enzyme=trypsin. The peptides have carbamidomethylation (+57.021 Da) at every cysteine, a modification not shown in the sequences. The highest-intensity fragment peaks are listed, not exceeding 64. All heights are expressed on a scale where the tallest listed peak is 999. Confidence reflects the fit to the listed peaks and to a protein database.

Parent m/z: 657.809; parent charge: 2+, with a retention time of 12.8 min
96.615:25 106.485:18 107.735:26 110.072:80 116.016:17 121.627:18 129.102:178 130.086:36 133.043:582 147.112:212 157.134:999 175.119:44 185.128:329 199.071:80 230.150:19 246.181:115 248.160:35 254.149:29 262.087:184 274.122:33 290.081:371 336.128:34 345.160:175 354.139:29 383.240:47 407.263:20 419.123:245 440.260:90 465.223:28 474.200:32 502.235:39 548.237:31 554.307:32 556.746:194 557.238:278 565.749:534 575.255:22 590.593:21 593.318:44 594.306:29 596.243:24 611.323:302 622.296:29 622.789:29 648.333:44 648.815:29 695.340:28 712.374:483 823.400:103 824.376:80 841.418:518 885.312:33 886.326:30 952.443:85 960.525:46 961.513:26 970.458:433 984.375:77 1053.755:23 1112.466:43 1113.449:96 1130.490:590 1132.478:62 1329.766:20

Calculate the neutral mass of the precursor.
With 1.00728 as the proton mass, (m/z − 1.00728) × 2 = 1313.603 Da.

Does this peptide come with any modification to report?
None.

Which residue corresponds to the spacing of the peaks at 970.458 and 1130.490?
A residue mass of 160.031, that of cysteine (C) with carbamidomethylation, matches the observed gap of 160.032.

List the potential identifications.
AICEETGNGHVK
Match confidence: confident

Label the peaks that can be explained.
y_1 = 147.112, y_2 = 246.181, y_3 = 383.240, y_4 = 440.260, y_5 = 554.307, y_6 = 611.323, y_7 = 712.374, y_8 = 841.418, y_9 = 970.458, y_10 = 1130.490, y_10^2 = 565.749, y_11^2 = 622.296, b_2 = 185.128, b_3 = 345.160, b_4 = 474.200, y_1-H2O = 129.102, y_1-NH3 = 130.086, y_6-NH3 = 594.306, y_7-NH3 = 695.340, y_8-H2O = 823.400, y_9-H2O = 952.443, y_10-H2O = 1112.466, y_10-NH3 = 1113.449, y_10-H2O^2 = 556.746, y_10-NH3^2 = 557.238, a_2 = 157.134, int. CE-CO = 262.087, int. IC = 274.122, int. CE = 290.081, int. CEE = 419.123, imm(H) = 110.072, imm(C(cam)) = 133.043

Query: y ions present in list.
y1, y2, y3, y4, y5, y6, y7, y8, y9, y10 and y11.